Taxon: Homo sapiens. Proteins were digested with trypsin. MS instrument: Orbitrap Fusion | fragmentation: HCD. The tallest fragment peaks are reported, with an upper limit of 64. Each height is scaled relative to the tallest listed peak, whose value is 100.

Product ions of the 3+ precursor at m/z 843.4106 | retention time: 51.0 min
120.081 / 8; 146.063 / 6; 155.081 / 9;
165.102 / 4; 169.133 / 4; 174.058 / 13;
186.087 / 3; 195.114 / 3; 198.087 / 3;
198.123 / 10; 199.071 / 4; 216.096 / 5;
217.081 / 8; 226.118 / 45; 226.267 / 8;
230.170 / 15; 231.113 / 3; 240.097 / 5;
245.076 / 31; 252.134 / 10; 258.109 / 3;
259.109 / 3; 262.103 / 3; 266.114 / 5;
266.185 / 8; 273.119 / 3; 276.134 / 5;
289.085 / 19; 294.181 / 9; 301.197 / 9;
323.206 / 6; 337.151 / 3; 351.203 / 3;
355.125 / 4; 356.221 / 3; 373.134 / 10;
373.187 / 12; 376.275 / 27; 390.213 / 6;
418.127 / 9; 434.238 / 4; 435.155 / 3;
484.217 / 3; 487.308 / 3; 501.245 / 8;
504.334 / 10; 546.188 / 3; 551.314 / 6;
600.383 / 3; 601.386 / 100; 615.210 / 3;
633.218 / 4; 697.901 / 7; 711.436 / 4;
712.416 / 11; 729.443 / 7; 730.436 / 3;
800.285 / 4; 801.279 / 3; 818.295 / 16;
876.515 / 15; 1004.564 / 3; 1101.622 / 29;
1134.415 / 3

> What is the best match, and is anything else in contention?
[Acetyl]-MDEQSQGMQGPPVPQFQPQK[TMT6plex]
P(correct): 99%

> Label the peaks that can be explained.
y1 +K[TMT6plex] 376.275; y2 +Q 504.334; y3 +P 601.386; y3++ 301.197; y4 +Q 729.443; y5 +F 876.515; y6 +Q 1004.564; y7 +P 1101.622; y7++ 551.314; y10++ +PPV 697.901; b1 +[Acetyl]-M 174.058; b2 +D 289.085; b3 +E 418.127; b4 +Q 546.188; b5 +S 633.218; b7 +QG 818.295; b10 +MQG 1134.415; y2-NH3 487.308; y4-H2O 711.436; y4-NH3 712.416; b5-H2O 615.210; b7-H2O 800.285; b7-NH3 801.279; a1 146.063; internal GP 155.081; internal QG 186.087; internal PP 195.114; internal QS-H2O 198.087; internal PQ-CO 198.123; internal QS 216.096; internal DE-CO 217.081; internal PQ 226.118; internal EQ-H2O 240.097; internal DE 245.076; internal GPP 252.134; internal EQ 258.109; internal SQG 273.119; internal QF 276.134; internal PPV 294.181; internal GPPV 351.203; internal DEQ-H2O 355.125; internal DEQ 373.134; internal PQF 373.187; internal PQFQ 501.245; imm F 120.081; tag ion 230.170

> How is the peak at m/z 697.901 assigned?
m/z 697.901 is identified as y10++, representing the last 10 residues (PPVPQFQPQK), charge 2+.